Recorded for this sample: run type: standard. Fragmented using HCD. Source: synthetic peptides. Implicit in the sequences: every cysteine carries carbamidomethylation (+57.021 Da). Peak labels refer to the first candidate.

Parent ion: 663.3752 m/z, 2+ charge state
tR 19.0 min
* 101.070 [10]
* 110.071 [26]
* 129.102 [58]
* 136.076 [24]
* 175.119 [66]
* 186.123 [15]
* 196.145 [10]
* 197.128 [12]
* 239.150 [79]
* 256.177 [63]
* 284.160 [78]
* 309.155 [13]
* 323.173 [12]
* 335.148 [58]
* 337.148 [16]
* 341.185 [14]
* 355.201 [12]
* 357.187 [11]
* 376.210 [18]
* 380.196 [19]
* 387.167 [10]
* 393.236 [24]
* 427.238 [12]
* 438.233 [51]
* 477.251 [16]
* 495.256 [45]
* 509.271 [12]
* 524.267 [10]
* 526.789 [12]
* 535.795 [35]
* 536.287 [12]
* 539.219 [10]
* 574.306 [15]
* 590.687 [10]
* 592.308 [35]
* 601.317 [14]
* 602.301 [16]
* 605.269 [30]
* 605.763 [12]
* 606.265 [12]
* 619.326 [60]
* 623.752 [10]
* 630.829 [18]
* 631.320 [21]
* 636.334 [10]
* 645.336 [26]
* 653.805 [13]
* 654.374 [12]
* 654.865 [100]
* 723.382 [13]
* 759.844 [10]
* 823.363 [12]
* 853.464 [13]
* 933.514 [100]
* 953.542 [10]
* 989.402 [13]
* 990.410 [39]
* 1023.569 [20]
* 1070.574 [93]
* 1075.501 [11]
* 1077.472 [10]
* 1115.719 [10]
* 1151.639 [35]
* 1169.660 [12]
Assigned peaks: imm. Q (101.070); imm. H (110.071); imm. Y (136.076); y1 (175.119); b2-NH3 (239.150); b2 (256.177); y3-NH3 (357.187); b3-NH3 (376.210); b3 (393.236); b7^2+ (427.238); y9-H2O^2+ (526.789); y9^2+ (535.795); y5-NH3 (619.326); parent-H2O^2+ (654.374); parent-NH3^2+ (654.865); y6 (723.382); b7 (853.464); y8 (933.514); b9 (1023.569); y9 (1070.574); b10 (1151.639)
Top candidate: VRHPLSYVAQR, 99%
Mods: none | Calculated mass: 1324.7364 Da | Matched intensity: 49% | Cleavages seen: 6 of 10 | Order not shown by the fragments: V1-R2, P4-L5, S6-Y7, V8-A9